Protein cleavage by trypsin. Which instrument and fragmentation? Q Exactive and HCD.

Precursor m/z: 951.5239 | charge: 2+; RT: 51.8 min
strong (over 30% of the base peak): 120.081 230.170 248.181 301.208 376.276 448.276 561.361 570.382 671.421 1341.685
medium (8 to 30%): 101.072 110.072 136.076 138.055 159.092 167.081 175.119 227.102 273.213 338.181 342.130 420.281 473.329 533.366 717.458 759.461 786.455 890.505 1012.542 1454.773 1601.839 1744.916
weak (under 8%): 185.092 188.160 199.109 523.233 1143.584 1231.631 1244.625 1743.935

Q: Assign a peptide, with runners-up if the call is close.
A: (+229.16)-AFLPTMPEDLLAQAR
Chance of being right: 0.99
Next best: none in contention

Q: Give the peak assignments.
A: 101.072 (imm Q), 120.081 (imm F), 175.119 (y1), 199.109 (internal PT), 227.102 (internal PE), 230.170 (intact tag), 273.213 (a1), 301.208 (b1), 342.130 (internal PED), 420.281 (a2), 448.276 (b2), 533.366 (a3), 561.361 (b3), 671.421 (y6), 759.461 (b5), 786.455 (y7), 890.505 (b6), 1012.542 (y9), 1143.584 (y10), 1231.631 (b9), 1244.625 (y11), 1341.685 (y12), 1454.773 (y13), 1601.839 (y14)